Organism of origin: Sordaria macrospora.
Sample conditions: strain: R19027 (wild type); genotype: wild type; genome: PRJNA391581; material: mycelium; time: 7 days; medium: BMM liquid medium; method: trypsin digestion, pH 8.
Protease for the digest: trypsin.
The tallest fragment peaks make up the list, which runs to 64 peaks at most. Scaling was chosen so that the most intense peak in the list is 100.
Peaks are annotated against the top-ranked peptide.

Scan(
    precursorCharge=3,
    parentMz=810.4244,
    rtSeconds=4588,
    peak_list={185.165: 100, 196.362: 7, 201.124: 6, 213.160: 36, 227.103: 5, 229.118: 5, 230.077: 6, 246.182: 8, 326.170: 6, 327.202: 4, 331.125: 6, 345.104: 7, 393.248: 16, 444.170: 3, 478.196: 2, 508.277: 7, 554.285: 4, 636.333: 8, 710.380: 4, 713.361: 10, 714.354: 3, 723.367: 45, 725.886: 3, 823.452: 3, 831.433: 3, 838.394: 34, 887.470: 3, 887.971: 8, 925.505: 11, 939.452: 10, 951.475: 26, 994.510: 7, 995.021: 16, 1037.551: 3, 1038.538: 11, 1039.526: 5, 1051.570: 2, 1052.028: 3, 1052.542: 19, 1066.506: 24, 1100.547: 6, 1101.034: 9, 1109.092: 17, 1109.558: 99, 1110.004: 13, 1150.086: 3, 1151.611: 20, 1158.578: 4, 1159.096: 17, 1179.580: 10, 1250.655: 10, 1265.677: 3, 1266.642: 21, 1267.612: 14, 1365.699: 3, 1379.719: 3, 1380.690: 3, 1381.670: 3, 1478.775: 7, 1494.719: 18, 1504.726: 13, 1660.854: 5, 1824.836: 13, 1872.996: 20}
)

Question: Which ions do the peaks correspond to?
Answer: 246.18 is y2+ | 393.25 is y3+ | 508.28 is y4+ | 636.33 is y6+ | 723.37 is y7+ | 838.39 is y8+ | 951.48 is y9+ | 1066.51 is y10+ | 1179.58 is y11+ | 1504.73 is y14+ | 1660.85 is y15+ | 887.47 is y16++ | 1873.00 is y17+ | 994.51 is y18++ | 1052.03 is y19++ | 1158.58 is y21++ | 213.16 is b2+ | 327.20 is b3+ | 925.51 is b8+ | 1151.61 is b10+ | 1250.66 is b11+ | 1478.78 is b13+ | 1100.55 is y20-NH3++ | 1150.09 is y21-NH3++ | 185.17 is a2+ | 201.12 is EV-CO internal | 227.10 is PE internal | 229.12 is EV internal | 230.08 is ND internal | 326.17 is PEV internal | 331.13 is DSGA internal | 345.10 is NDD internal | 444.17 is VNDD internal | 995.02 is y18++ M+1

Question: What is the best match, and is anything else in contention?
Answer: IVNDDVLRPEVLN[+0.9840]LDSGADFVK (confidence 99%)

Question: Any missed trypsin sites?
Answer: No missed sites.

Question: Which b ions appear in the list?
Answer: b2, b3, b8, b10, b11 and b13.